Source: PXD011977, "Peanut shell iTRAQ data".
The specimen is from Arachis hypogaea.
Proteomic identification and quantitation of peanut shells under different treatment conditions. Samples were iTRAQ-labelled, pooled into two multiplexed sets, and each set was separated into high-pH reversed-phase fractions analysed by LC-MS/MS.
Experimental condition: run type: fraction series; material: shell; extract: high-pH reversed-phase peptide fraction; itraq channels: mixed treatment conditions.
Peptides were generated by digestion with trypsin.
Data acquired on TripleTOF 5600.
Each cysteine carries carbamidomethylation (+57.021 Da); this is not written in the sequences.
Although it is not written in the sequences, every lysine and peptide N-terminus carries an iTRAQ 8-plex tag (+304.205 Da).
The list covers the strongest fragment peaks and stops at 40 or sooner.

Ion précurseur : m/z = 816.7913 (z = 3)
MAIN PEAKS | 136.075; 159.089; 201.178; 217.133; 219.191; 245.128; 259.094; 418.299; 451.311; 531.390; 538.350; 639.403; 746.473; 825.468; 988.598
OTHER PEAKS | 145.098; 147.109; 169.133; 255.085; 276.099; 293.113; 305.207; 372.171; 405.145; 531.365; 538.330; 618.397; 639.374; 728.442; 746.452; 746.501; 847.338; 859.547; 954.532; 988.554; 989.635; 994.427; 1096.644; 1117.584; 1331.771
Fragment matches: 451.311 y1 +K; 538.350 y2 +S; 639.403 y3 +T; 825.468 y4 +W; 954.532 y5 +E; 1117.584 y6 +Y; 418.299 b1 +I; 531.390 b2 +L; 746.473 b4 +SQ; 859.547 b5 +I; 988.598 b6 +E; 1331.771 b9 +PFV; 217.133 int(PF-CO); 245.128 int(PF); 293.113 int(YE); 136.075 imm Y; 159.089 imm W
Top hit: ILSQIEPFVYEWTSK (99%)
PTMs: only the fixed ones
Theoretical neutral mass: 2447.3562 Da
Precursor error: -1.7 ppm
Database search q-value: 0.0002